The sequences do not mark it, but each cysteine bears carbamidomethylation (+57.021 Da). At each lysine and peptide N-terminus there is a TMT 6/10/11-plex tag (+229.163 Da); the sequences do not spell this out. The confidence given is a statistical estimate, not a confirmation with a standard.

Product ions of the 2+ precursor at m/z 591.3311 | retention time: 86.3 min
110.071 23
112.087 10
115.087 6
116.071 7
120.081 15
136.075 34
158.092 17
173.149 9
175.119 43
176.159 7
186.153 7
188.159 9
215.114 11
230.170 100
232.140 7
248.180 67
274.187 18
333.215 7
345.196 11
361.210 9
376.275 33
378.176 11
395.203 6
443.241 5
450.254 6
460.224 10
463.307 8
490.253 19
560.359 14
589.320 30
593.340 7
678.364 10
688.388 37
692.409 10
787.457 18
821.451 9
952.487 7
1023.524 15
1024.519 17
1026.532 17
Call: MEVVVYGR (0.99)
Mods: only the fixed ones; Monoisotopic mass: 1180.6477 Da; Precursor error: -0.1 ppm; Share of listed intensity explained: 55%; Cleavages seen: 7 of 7; Species: Mus musculus; Order not fixed by the main ion series: none
Fragment matches: Imm-R-NH3 112.087, Imm-Y 136.075, y1-NH3 158.092, y1 175.119, y2-NH3 215.114, intact tag 230.170, y2 232.140, a1 333.215, b1 361.210, y3-NH3 378.176, y3 395.203, b2 490.253, b3 589.320, y5 593.340, b4 688.388, y6 692.409, b5 787.457, y7 821.451

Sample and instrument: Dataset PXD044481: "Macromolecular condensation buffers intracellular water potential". In terms of species, the sample is from Mus musculus. The sample: material: primary lung fibroblasts; tmt channels: control, hypoosmotic, hyperosmotic, low temperature, high temperature (duplicates) mixed in one run. Digestion was done with trypsin. Mass spectrometer: Q Exactive. Fragmentation method: HCD.